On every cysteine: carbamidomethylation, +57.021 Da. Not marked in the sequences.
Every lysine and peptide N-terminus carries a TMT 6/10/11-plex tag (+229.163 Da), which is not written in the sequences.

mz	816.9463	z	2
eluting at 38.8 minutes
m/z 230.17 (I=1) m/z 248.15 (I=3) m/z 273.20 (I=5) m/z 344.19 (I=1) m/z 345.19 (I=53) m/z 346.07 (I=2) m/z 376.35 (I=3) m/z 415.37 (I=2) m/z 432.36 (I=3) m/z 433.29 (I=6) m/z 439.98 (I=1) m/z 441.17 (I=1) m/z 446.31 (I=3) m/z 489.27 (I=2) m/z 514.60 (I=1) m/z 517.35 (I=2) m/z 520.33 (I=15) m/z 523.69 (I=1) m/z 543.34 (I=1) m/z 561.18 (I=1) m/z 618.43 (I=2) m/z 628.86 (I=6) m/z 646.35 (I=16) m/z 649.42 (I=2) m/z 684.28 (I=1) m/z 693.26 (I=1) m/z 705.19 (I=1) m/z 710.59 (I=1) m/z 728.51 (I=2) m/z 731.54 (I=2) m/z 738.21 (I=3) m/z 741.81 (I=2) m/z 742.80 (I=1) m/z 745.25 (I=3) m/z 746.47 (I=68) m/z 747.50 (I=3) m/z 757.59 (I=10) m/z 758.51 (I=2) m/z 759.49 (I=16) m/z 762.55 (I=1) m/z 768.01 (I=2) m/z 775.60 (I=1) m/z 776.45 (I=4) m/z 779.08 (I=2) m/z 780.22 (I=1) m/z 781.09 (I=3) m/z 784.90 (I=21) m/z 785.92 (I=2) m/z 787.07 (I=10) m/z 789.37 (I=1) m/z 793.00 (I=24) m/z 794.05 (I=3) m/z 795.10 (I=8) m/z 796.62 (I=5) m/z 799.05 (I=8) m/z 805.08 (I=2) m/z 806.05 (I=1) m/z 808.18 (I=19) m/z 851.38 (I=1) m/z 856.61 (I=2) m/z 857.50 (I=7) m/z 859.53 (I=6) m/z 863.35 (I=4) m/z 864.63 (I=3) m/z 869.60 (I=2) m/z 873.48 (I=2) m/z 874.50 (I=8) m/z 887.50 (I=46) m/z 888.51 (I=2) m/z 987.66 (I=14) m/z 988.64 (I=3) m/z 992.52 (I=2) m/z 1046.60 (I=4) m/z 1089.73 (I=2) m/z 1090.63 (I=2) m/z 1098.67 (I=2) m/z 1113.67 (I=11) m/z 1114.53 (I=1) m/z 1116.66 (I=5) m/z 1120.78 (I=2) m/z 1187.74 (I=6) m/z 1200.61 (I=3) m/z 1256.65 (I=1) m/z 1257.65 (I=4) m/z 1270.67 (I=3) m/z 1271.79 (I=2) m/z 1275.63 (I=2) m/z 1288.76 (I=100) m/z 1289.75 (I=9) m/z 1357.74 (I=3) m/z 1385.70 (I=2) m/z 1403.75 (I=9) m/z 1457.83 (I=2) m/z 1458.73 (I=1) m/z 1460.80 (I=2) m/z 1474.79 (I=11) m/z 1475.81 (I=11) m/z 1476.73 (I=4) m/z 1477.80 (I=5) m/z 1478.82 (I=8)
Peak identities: 376.35 y1 +K, 433.29 y2 +G, 520.33 y3 +S, 649.42 y4 +E, 746.47 y5 +P, 874.50 y6 +Q, 987.66 y7 +L, 1116.66 y8 +E, 1187.74 y9 +A, 1288.76 y10 +T, 345.19 b1 +N[+0.9840], 446.31 b2 +T, 517.35 b3 +A, 646.35 b4 +E, 759.49 b5 +L, 887.50 b6 +Q, 1113.67 b8 +PE, 1200.61 b9 +S, 1257.65 b10 +G, 728.51 y5-H2O, 856.61 y6-H2O, 857.50 y6-NH3, 1270.67 y10-H2O, 731.54 a5, 859.53 a6, 808.18 parent-H2O²⁺, 747.50 y5+i, 888.51 b6+i, 988.64 y7+i, 1114.53 b8+i, 1289.75 y10+i
Candidate sequences:
#1 N[+0.9840]TAELQPESGK (98%)
Modified residues: deamidation on N1
Calculated mass: 1631.8772 Da
Mass error: +0.5 ppm
Share of listed intensity explained: 64%
Backbone bonds with an ion: 10 of 10
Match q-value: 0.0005
Protein: Protein phosphatase 1G (PPM1G, O15355)
Position in protein: 509-519
Taxon: Homo sapiens
Neutral mass: 1631.878 Da

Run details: The sample was obtained from Homo sapiens. The enzyme used for digestion was trypsin. Instrument: Orbitrap Fusion Lumos, CID. The fragment scans are low resolution (about ±0.5 m/z).